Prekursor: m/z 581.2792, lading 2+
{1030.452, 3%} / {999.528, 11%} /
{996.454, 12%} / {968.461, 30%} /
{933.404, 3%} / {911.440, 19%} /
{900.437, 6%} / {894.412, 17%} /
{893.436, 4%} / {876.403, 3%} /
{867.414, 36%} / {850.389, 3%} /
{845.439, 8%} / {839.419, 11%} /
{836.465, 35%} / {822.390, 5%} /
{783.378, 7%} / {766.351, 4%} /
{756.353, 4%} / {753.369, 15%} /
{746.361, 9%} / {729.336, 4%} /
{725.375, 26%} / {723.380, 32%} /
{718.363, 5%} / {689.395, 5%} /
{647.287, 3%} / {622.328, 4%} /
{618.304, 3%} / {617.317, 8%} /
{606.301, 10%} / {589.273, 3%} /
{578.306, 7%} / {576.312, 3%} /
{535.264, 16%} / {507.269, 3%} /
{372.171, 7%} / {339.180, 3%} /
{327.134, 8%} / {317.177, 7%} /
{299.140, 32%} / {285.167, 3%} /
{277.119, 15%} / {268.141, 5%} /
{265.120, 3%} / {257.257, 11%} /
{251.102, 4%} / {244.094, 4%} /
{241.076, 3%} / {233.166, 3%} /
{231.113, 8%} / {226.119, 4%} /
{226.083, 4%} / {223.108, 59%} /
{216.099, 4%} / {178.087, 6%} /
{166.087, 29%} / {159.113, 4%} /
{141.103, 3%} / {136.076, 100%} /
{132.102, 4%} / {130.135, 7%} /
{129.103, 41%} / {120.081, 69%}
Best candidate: KYNPTWHCI
Certainty: 80%
Competing matches: none
Neutral mass: 1160.544 Da
Annotated peaks:
132.102 → y1
372.171 → y3
756.353 → y6
1030.452 → b8
136.076 → Imm-Y

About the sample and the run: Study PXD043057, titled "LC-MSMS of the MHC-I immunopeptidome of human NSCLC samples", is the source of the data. Taxon: Homo sapiens. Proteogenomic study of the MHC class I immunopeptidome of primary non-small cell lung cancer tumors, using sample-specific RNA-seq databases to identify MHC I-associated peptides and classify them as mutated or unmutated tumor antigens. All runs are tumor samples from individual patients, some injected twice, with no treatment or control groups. Sample details: material: lung tumor tissue; clinical group: non-small cell lung carcinoma; extract: MHC class I immunoprecipitation (W6/32), eluted peptides. Digestion enzyme: none used. Which instrument? orbitrap.